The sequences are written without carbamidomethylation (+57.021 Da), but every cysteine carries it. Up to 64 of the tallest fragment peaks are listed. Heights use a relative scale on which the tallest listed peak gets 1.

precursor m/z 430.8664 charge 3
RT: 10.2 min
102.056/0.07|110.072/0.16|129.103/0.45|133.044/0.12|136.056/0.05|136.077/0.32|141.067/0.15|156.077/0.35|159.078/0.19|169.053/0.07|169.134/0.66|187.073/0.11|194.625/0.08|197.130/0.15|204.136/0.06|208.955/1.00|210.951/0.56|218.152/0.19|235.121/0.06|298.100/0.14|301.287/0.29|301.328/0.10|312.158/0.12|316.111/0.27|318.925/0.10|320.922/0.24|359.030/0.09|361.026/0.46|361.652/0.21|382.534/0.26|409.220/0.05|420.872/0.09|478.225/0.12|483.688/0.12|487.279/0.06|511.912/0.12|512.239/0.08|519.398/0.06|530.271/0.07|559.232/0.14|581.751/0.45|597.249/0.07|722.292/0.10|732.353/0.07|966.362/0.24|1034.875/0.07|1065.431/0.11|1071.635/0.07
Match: KPVDEYKDCH
Confidence in the match: high, 99%
Lower-ranked matches: none
Theoretical neutral mass: 1289.5710 Da | Precursor error: +4.9 ppm | Intensity explained: 32% | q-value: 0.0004 | Source protein: Serotransferrin (TF, P02787) | Residues: 252-261 | Organism: Homo sapiens | Peptide ends: one end was not made by the enzyme | Stretches of unproven order: D4-E5, K7-D8
Peak annotations: 102.056 is E immonium; 110.072 is H immonium; 133.044 is C(cam) immonium; 136.077 is Y immonium; 156.077 is y1; 298.100 is y2-H2O; 312.158 is internal-PVD; 316.111 is y2; 361.652 is y5²⁺; 483.688 is y7²⁺; 559.232 is y4; 581.751 is y9²⁺; 722.292 is y5; 732.353 is b6; 966.362 is y7; 1065.431 is y8

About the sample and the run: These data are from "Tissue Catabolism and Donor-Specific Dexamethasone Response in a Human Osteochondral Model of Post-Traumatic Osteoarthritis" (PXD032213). Organism(s): Homo sapiens. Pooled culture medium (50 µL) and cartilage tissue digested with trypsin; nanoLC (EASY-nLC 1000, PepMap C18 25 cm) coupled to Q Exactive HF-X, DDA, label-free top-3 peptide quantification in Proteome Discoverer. Cleaved with trypsin. The peptide ions were fragmented by HCD; the mass spectrometer was Q Exactive HF-X.